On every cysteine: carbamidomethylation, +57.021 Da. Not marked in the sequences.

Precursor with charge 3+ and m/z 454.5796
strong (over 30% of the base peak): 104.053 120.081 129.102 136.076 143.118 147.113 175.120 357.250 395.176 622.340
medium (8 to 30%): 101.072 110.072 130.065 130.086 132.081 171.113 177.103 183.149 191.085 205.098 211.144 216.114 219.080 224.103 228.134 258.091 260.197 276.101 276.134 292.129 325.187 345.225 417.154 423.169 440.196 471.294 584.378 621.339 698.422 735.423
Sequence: MSGFQINLNPLK
Conf.: very high, 99%
Molecular formula: C61H100N16O17S; Calculated mass: 1360.7173 Da; Intensity explained: 68%; Bond coverage: 9 of 11; Source protein: Synaptophysin-like protein 1 (SYPL1, Q16563); Location: 19-30; Protein's organism: Homo sapiens; Measured neutral mass: 1360.717 Da
Annotation: immonium Q = 101.072 | immonium M = 104.053 | immonium F = 120.081 | y1-H2O+ = 129.102 | y1-NH3+ = 130.086 | y1+ = 147.113 | int(GF-CO) = 177.103 | int(PL-CO) = 183.149 | a2+ = 191.085 | int(GF) = 205.098 | int(PL) = 211.144 | b2+ = 219.080 | int(IN) = 228.134 | b3-H2O+ = 258.091 | y2+ = 260.197 | b3+ = 276.101 | int(FQ) = 276.134 | int(SGF) = 292.129 | int(LNP) = 325.187 | y3+ = 357.250 | a4+ = 395.176 | b4+ = 423.169 | y4+ = 471.294 | y5+ = 584.378 | y6+ = 698.422

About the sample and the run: The specimen is from Homo sapiens. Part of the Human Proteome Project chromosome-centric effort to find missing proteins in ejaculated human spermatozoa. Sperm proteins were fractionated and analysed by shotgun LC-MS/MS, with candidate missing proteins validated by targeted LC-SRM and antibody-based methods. Recorded for this sample: material: ejaculated spermatozoa. Digestion was done with trypsin. Fragment ions were generated by HCD.